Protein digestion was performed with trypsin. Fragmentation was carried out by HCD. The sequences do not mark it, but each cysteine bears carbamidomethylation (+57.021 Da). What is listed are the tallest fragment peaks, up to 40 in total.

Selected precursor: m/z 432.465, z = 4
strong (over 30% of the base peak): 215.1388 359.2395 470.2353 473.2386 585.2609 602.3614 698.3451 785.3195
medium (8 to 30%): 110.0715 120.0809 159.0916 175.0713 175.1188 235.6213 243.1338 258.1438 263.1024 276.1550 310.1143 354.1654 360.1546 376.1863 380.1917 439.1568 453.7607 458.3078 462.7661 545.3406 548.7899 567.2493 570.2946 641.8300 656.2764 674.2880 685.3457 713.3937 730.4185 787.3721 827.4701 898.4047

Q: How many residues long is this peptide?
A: The peptide is 14 residues long.

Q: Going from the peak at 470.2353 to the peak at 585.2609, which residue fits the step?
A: Observed difference: 115.0256. Matching residue: aspartate (D). Residue mass: 115.0269.

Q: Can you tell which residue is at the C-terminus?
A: K, that is, lysine.

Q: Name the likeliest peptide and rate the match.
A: {"LEDSWRELIDGHEK": 0.99}

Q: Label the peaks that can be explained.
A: y5+ (585.2609), a2+ (215.1388), y4+ (470.2353), y6+ (698.3451), y11++ (685.3457), b7-H2O+ (898.4047), b6+ (787.3721), y10++ (641.8300), internal DGH (310.1143), internal DGHE (439.1568), imm. H (110.0715), b2+ (243.1338), y4++ (235.6213), imm. W (159.0916), y9++ (548.7899), y2-H2O+ (258.1438), y2+ (276.1550), y5-H2O+ (567.2493)

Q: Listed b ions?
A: b2 and b6.

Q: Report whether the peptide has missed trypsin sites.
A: 1 skipped, after R6.